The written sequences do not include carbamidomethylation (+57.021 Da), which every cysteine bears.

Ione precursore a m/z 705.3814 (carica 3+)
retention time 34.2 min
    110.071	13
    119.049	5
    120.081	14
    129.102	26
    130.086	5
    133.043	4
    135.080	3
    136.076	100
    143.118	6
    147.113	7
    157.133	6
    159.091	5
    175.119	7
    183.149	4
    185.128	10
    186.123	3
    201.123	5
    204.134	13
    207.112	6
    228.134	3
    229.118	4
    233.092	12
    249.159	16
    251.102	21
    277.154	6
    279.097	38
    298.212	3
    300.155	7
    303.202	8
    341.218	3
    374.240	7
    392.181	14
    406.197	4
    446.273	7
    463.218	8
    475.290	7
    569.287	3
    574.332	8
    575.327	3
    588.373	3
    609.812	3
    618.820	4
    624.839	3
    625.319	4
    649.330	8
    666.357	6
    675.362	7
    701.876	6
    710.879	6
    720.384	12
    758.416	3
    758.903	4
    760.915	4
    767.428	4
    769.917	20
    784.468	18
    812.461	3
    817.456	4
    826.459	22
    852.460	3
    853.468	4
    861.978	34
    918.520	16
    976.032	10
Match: YDIALVQEVRDSHLTAVGK (99%)
Formula: C93H152N26O30
Mass error: +2.6 ppm
Matched intensity: 69%
Bonds covered: 13 of 18
From protein: Deoxyribonuclease-1 (DNASE1, P24855)
Protein positions: 54-72
Taxon: Homo sapiens
Stretches of unproven order: Q7-D11, S12-H13
Ion assignments: immonium H at 110.071, y_1-H2O at 129.102, y_1-NH3 at 130.086, immonium Y at 136.076, y_1 at 147.113, int IA-CO at 157.133, int IA at 185.128, y_2-H2O at 186.123, int DI-CO at 201.123, y_2 at 204.134, int VQ at 228.134, int DI at 229.118, a_2 at 251.102, b_2 at 279.097, int IAL at 298.212, int DIA at 300.155, y_3 at 303.202, int LVQ at 341.218, y_4 at 374.240, b_3 at 392.181, b_4 at 463.218, y_5 at 475.290, y_6 at 588.373, y_13++ at 720.384, y_14-H2O++ at 760.915, y_14++ at 769.917, y_8 at 812.461, y_15-H2O++ at 817.456, y_15++ at 826.459, y_16-NH3++ at 853.468, y_16++ at 861.978, y_17++ at 918.520, y_18++ at 976.032

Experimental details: The biological material was derived from Homo sapiens. Sample details: material: urine; clinical group: healthy; extract: protein fraction (ultrafiltration retentate, digested); fraction: fraction 7-9; method: LC-MS/MS, Q Exactive. Precursors were fragmented using HCD.